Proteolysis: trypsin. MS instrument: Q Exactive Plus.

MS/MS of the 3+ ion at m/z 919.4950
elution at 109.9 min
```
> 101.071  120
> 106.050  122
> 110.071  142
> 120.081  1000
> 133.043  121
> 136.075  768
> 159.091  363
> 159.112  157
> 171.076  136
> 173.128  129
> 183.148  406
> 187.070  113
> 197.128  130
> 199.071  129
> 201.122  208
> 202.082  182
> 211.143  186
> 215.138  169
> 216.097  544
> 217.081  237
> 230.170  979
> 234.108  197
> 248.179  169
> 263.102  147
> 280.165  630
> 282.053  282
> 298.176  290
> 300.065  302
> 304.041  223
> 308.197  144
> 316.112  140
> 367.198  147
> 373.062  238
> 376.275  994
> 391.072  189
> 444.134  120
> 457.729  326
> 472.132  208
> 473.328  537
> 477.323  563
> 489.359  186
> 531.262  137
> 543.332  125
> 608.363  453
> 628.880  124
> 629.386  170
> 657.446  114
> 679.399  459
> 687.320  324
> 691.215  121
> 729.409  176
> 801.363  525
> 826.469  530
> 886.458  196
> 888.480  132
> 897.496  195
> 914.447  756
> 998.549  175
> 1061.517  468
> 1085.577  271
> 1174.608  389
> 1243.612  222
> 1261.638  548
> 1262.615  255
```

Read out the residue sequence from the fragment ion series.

At charge 3+, a precursor m/z of 919.4950 gives a neutral mass of 2755.463 Da.

Reading from the C-terminal end, the y series starts at water plus a proton (19.018):
y1 376.275: +357.257 = K(+229.16)
y2 477.323: +101.048 = T
y3 608.363: +131.040 = M
y4 679.399: +71.036 = A
y5 826.469: +147.070 = F
y6 897.496: +71.027 = A
y7 998.549: +101.053 = T
y8 1085.577: +87.028 = S
Gap between the last y ion and the whole peptide (MH+): 1670.89 = a gap that this step does not resolve

b ladder, read from the N-terminal end, beginning with a proton (1.007):
b(n) 687.320: +686.313 = a gap that this step does not resolve
b(n) 801.363: +114.043 = N
b(n) 914.447: +113.084 = L/I
b(n) 1061.517: +147.070 = F
b(n) 1174.608: +113.091 = L/I
b(n) 1261.638: +87.030 = S

Joining the ladders at b 1261.638 and y 1085.577: 410.26 = a gap that this step does not resolve

So far the sequence reads {686.313}NLFLS{410.26}STAFAMTK[TMT6plex], with masses in place of the unread parts. Mass does not tell L from I, so L stands for either.

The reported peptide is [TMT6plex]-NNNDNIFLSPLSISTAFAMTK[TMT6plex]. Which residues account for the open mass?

[TMT6plex]-NNND weighs 686.319, for the gap of 686.313.
PLSI weighs 410.253, for the gap of 410.26.
Whole peptide: calculated 2755.462 Da, measured 2755.463.

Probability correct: 0.99
What each peak is: {"imm. F": 120.081, "LS-CO internal": 173.128, "PL-CO internal": 183.148, "LS internal": 201.122, "PL internal": 211.143, "cleaved tag": 230.170, "LSP-H2O internal": 280.165, "LSP internal": 298.176, "y1+": 376.275, "y2+": 477.323, "y3+": 608.363, "y4+": 679.399, "b4+": 687.320, "b5+": 801.363, "y5+": 826.469, "a6+": 886.458, "y6+": 897.496, "b6+": 914.447, "y7+": 998.549, "b7+": 1061.517, "y8+": 1085.577, "b8+": 1174.608, "b9-H2O+": 1243.612, "b9+": 1261.638}